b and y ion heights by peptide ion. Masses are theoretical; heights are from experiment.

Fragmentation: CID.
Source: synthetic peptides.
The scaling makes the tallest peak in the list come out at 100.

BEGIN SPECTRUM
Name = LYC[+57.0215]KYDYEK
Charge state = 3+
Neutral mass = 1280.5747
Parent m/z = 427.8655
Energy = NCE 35
|Peak m/z|rel_int|ion|
|---:|---:|---:|
|147.113|2|y(1)|
|276.155|1|y(2)|
|277.155|13|b(2)|
|283.144|1|b(4)^2+|
|359.158|2|y(5)^2+|
|364.675|1|b(5)^2+|
|422.189|2|b(6)^2+|
|423.206|1|y(6)^2+|
|437.185|1|b(3)|
|439.219|6|y(3)|
|503.221|100|y(7)^2+|
|503.721|75|b(7)^2+|
|554.246|4|y(4)|
|565.280|1|b(4)|
|568.242|3|b(8)^2+|
|584.753|91|y(8)^2+|
|717.309|3|y(5)|
|728.344|1|b(5)|
|843.371|1|b(6)|
|845.404|1|y(6)|
|1005.435|1|y(7)|
|1006.434|1|b(7)|
END SPECTRUM

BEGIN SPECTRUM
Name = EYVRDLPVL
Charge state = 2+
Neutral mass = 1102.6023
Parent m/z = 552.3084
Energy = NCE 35
|Peak m/z|rel_int|ion|
|---:|---:|---:|
|231.170|2|y(2)|
|293.113|3|b(2)|
|328.223|97|y(3)|
|332.158|1|b(5)^2+|
|356.721|1|y(6)^2+|
|388.701|1|b(6)^2+|
|392.182|1|b(3)|
|406.255|1|y(7)^2+|
|437.227|54|b(7)^2+|
|441.307|4|y(4)|
|486.761|100|b(8)^2+|
|487.787|2|y(8)^2+|
|556.334|1|y(5)|
|663.310|4|b(5)|
|712.435|6|y(6)|
|776.394|76|b(6)|
|811.504|7|y(7)|
|873.446|2|b(7)|
|972.515|20|b(8)|
|974.567|1|y(8)|
END SPECTRUM

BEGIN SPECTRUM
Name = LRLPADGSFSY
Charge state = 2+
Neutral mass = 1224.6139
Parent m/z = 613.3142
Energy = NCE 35
|Peak m/z|rel_int|ion|
|---:|---:|---:|
|182.081|6|y(1)|
|269.113|32|y(2)|
|270.192|15|b(2)|
|276.187|1|b(5)^2+|
|362.211|1|b(7)^2+|
|383.277|17|b(3)|
|405.727|1|b(8)^2+|
|416.182|8|y(3)|
|479.261|11|b(9)^2+|
|480.329|1|b(4)|
|503.214|2|y(4)|
|522.777|100|b(10)^2+|
|551.366|20|b(5)|
|556.772|1|y(10)^2+|
|560.235|7|y(5)|
|666.393|20|b(6)|
|675.262|8|y(6)|
|723.415|7|b(7)|
|746.299|1|y(7)|
|810.447|24|b(8)|
|843.352|18|y(8)|
|956.436|17|y(9)|
|957.515|71|b(9)|
|1044.547|25|b(10)|
|1112.537|1|y(10)|
END SPECTRUM

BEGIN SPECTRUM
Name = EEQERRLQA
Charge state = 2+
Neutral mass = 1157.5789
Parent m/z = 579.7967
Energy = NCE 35
|Peak m/z|rel_int|ion|
|---:|---:|---:|
|218.114|1|y(2)|
|244.153|2|y(4)^2+|
|259.092|1|b(2)|
|322.204|21|y(5)^2+|
|331.198|1|y(3)|
|336.651|1|b(5)^2+|
|386.725|3|y(6)^2+|
|387.151|3|b(3)|
|414.702|17|b(6)^2+|
|450.754|53|y(7)^2+|
|487.299|6|y(4)|
|515.275|52|y(8)^2+|
|535.273|100|b(8)^2+|
|643.400|8|y(5)|
|672.295|1|b(5)|
|828.396|1|b(6)|
|900.501|1|y(7)|
|941.480|4|b(7)|
|1029.544|1|y(8)|
END SPECTRUM

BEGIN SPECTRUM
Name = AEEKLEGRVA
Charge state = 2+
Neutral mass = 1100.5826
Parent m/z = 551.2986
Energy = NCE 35
|Peak m/z|rel_int|ion|
|---:|---:|---:|
|189.123|1|y(2)|
|201.087|28|b(2)|
|286.158|1|b(5)^2+|
|330.130|7|b(3)|
|345.224|1|y(3)|
|386.737|25|y(7)^2+|
|402.246|58|y(4)|
|451.259|79|y(8)^2+|
|457.241|22|b(8)^2+|
|458.225|9|b(4)|
|506.775|71|b(9)^2+|
|515.780|21|y(9)^2+|
|531.289|79|y(5)|
|571.309|24|b(5)|
|644.373|100|y(6)|
|700.351|18|b(6)|
|757.373|1|b(7)|
|772.468|18|y(7)|
|901.510|7|y(8)|
|913.474|4|b(8)|
|1030.553|1|y(9)|
END SPECTRUM

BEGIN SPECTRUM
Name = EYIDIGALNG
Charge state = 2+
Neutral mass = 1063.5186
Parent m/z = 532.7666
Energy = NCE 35
|Peak m/z|rel_int|ion|
|---:|---:|---:|
|190.082|21|y(2)|
|293.113|4|b(2)|
|303.166|16|y(3)|
|374.203|12|y(4)|
|406.197|7|b(3)|
|431.225|100|y(5)|
|521.224|38|b(4)|
|544.309|22|y(6)|
|634.308|78|b(5)|
|659.336|20|y(7)|
|691.330|9|b(6)|
|762.367|56|b(7)|
|772.420|4|y(8)|
|875.451|40|b(8)|
|935.483|1|y(9)|
END SPECTRUM

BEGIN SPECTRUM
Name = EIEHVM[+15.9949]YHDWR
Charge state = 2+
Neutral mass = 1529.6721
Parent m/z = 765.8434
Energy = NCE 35
|Peak m/z|rel_int|ion|
|---:|---:|---:|
|243.134|1|b(2)|
|304.656|1|b(5)^2+|
|361.198|100|y(2)|
|372.177|1|b(3)|
|378.173|8|b(6)^2+|
|388.677|1|y(5)^2+|
|462.195|1|y(6)^2+|
|476.225|6|y(3)|
|509.235|6|b(4)|
|511.729|1|y(7)^2+|
|580.259|20|y(8)^2+|
|585.748|1|b(9)^2+|
|608.304|12|b(5)|
|613.284|14|y(4)|
|644.780|11|y(9)^2+|
|678.788|1|b(10)^2+|
|701.322|10|y(10)^2+|
|755.339|3|b(6)|
|776.347|11|y(5)|
|918.403|5|b(7)|
|923.383|25|y(6)|
|1022.451|14|y(7)|
|1055.462|5|b(8)|
|1159.510|4|y(8)|
|1170.488|58|b(9)|
|1288.553|2|y(9)|
|1356.568|3|b(10)|
|1401.637|1|y(10)|
END SPECTRUM

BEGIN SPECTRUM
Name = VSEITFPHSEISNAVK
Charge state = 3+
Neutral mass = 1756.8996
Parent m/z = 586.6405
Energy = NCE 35
|Peak m/z|rel_int|ion|
|---:|---:|---:|
|187.108|4|b(2)|
|246.181|1|y(2)|
|316.150|5|b(3)|
|316.192|5|y(6)^2+|
|317.218|1|y(3)|
|424.230|1|y(8)^2+|
|429.234|6|b(4)|
|431.261|1|y(4)|
|456.235|1|b(8)^2+|
|492.759|5|y(9)^2+|
|499.751|1|b(9)^2+|
|518.293|2|y(5)|
|530.282|3|b(5)|
|541.285|26|y(10)^2+|
|564.272|1|b(10)^2+|
|614.820|26|y(11)^2+|
|620.814|1|b(11)^2+|
|631.377|1|y(6)|
|664.330|1|b(12)^2+|
|665.344|62|y(12)^2+|
|677.350|1|b(6)|
|721.886|51|y(13)^2+|
|756.870|1|b(14)^2+|
|760.420|1|y(7)|
|774.403|1|b(7)|
|786.407|100|y(14)^2+|
|806.404|1|b(15)^2+|
|829.923|51|y(15)^2+|
|847.452|1|y(8)|
|984.511|1|y(9)|
|1081.564|2|y(10)|
|1228.632|1|y(11)|
|1327.653|1|b(12)|
|1329.680|1|y(12)|
|1512.733|1|b(14)|
END SPECTRUM

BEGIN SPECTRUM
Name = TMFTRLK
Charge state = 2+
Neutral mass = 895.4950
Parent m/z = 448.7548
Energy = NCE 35
|Peak m/z|rel_int|ion|
|---:|---:|---:|
|147.113|1|y(1)|
|233.095|18|b(2)|
|260.197|1|y(2)|
|319.160|1|b(5)^2+|
|332.711|17|y(5)^2+|
|375.702|1|b(6)^2+|
|380.164|3|b(3)|
|398.231|11|y(6)^2+|
|416.298|4|y(3)|
|481.212|1|b(4)|
|517.346|17|y(4)|
|637.313|3|b(5)|
|664.414|100|y(5)|
|750.397|7|b(6)|
|795.455|2|y(6)|
END SPECTRUM